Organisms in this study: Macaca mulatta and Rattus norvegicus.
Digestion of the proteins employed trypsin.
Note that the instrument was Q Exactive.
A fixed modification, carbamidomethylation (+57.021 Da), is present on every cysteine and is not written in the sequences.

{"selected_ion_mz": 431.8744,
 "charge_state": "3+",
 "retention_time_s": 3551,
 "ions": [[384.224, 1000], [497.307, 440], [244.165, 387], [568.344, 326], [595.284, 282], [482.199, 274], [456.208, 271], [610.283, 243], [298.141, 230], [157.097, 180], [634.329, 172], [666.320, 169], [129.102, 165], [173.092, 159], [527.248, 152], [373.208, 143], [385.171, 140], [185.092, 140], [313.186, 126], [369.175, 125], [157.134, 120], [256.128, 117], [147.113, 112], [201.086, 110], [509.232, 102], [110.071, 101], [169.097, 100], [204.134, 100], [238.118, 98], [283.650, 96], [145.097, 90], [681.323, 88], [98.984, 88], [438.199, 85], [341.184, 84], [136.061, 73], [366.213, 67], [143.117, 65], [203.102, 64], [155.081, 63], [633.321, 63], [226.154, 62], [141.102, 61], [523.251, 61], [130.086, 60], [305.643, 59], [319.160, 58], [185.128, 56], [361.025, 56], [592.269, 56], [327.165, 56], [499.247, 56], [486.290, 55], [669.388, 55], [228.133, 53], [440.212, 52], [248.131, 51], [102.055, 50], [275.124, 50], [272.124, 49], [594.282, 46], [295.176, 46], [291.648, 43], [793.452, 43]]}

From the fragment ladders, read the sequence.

The uncharged mass of the precursor at m/z 431.8744 (3+) is 1292.601 Da.

y ions, from the C-terminus, starting at water plus a proton (19.018):
y1 147.113: +128.095 = K
y2 244.165: +97.052 = P
y? 482.199: +238.034 = an open gap
y? 595.284: +113.085 = L/I
y? 666.320: +71.036 = A
Remaining mass between the last y ion and MH+: 627.29 = an open gap

b series | from N-terminus | start H+ (1.007):
b2 185.092: +184.085 = perhaps P + S (order unknown)
b3 256.128: +71.036 = A
b4 385.171: +129.043 = E
b5 456.208: +71.037 = A
b6 527.248: +71.040 = A

The complement of y 666.320 lies 101.05 from b 527.248: T

Putting the steps together: [184.085]AEAATAL[238.034]PK. This is not a full sequence. Mass does not tell L from I, so L stands for either.

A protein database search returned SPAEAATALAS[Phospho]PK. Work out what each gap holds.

The gap of 184.085 is SP, calculated 184.085.
The gap of 238.034 is AS[Phospho], calculated 238.035.
Whole peptide: calculated 1292.601 Da, measured 1292.601.

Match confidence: 0.99
Fragment matches: 102.055 immonium E; 129.102 y1-H2O; 130.086 y1-NH3; 141.102 internal-PA-CO; 145.097 internal-AT-CO; 147.113 y1; 155.081 internal-AT-H2O; 157.097 a2; 157.134 internal-AL-CO; 169.097 internal-PA; 173.092 internal-AT; 185.092 b2; 185.128 internal-AL; 201.086 internal-AE; 226.154 y2-H2O; 228.133 a3; 238.118 b3-H2O; 244.165 y2; 256.128 b3; 272.124 internal-AEA; 298.141 internal-PAE; 313.186 y3-H3PO4; 369.175 internal-PAEA; 384.224 y4-H3PO4; 385.171 b4; 438.199 b5-H2O; 440.212 internal-PAEAA; 456.208 b5; 482.199 y4; 497.307 y5-H3PO4; 499.247 a6; 509.232 b6-H2O; 527.248 b6; 568.344 y6-H3PO4; 595.284 y5; 610.283 b7-H2O; 666.320 y6; 669.388 y7-H3PO4; 681.323 b8-H2O